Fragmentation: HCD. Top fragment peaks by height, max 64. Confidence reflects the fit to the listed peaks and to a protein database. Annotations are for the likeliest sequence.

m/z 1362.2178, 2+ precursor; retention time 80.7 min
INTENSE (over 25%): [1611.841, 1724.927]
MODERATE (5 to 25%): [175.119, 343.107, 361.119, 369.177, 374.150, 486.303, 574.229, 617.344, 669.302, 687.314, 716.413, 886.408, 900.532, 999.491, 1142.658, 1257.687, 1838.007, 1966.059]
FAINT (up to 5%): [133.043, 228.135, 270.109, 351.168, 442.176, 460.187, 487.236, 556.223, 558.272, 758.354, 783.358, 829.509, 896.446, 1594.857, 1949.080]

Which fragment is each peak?
133.043 C(cam) immonium, 175.119 y1, 228.135 int(NI), 343.107 b3-18, 361.119 b3, 374.150 int(C(cam)VN), 442.176 b4-18, 460.187 b4, 486.303 y4, 487.236 int(C(cam)VNI), 556.223 b5-18, 574.229 b5, 617.344 y5, 669.302 b6-18, 687.314 b6, 716.413 y6, 758.354 b7, 886.408 b8, 900.532 y8, 999.491 b9, 1142.658 y10, 1257.687 y11, 1611.841 y14, 1724.927 y15, 1838.007 y16, 1966.059 y17

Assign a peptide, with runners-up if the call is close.
EAC(cam)VNIAQLLPQEDLEALVMPTLR (confidence 0.90)

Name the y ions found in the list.
y1, y4, y5, y6, y8, y10, y11, y14, y15, y16 and y17.

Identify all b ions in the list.
b3, b4, b5, b6, b7, b8 and b9.